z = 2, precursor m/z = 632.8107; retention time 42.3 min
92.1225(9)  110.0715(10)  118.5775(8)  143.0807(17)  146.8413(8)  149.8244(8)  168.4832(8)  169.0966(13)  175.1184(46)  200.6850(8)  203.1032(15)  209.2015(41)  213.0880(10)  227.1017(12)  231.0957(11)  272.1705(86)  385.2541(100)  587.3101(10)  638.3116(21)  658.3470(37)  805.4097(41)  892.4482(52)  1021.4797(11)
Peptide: AATESFASDPIR (0.99)
Mods: none
Theoretical neutral mass: 1263.6095 Da
Mass error: -2.1 ppm
Cleavages seen: 8 of 11
From protein: Pyruvate kinase PKM (PKM, P11979)
Location: 93-104
Observed mass: 1263.607 Da
Peak annotations:
y3 385.2541
y8 892.4482
y1 175.1184
y7 805.4097
y6 658.3470
b2 143.0807
int TE-CO 203.1032
int TE 231.0957
y9 1021.4797
y5 587.3101

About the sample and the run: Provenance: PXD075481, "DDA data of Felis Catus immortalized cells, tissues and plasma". This sample is of Felis catus origin. Resource study building a PeptideAtlas of the domestic cat proteome from immortalized feline cell lines, several tissues and serum using DDA proteomics. Tissues come from a single healthy cat, acquired as technical replicate runs; the aim is identification coverage, not comparison between groups. Experimental condition: material: brain tissue; health: healthy. The protein sample was treated with trypsin for digestion. Which instrument and fragmentation? Q Exactive HF and HCD.